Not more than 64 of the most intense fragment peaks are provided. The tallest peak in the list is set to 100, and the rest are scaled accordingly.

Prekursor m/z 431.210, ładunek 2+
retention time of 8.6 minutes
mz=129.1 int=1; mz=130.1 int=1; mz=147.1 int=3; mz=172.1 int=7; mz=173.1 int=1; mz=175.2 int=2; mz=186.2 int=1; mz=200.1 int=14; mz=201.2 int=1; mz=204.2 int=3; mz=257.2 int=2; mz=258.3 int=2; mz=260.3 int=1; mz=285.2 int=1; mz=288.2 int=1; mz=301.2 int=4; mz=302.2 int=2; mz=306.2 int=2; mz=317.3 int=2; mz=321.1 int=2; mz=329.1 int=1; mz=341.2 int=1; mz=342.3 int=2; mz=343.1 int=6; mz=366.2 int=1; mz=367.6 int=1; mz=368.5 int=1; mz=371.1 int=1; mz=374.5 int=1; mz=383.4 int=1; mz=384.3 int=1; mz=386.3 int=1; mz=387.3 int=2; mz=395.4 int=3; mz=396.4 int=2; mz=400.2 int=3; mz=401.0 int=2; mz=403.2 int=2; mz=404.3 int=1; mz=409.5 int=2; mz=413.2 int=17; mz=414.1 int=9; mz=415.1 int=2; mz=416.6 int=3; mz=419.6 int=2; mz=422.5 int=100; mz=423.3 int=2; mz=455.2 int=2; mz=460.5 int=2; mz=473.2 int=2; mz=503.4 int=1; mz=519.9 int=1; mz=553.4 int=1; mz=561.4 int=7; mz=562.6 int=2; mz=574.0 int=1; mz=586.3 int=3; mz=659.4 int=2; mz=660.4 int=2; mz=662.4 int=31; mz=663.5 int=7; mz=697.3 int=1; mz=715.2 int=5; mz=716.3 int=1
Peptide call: QATDWLQ 60%
Peak labels:
m/z 422.5: p-H2O^2+
m/z 662.4: y5
m/z 200.1: b2
m/z 172.1: a2
m/z 663.5: y5 iso1
m/z 561.4: y4
m/z 301.2: b3
m/z 147.1: y1
m/z 562.6: y4 iso1

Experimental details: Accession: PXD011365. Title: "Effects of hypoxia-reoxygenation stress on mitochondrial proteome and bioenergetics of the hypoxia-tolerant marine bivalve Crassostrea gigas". Taxonomy: Magallana gigas. Gill mitochondria isolated; total proteins separated by 1D PAGE and in-gel trypsin digested (LTQ Orbitrap Classic), or phosphoproteins enriched with Pro-Q Diamond, short 1D PAGE cleanup, in-gel digestion, StageTips; C18 nanoLC, data-dependent CID MS/MS on LTQ Orbitrap Velos. Sample details: material: gill mitochondria. Proteins were proteolysed with trypsin. The fragmentation method was CID. MS2 resolution: low (0.5 m/z tolerance).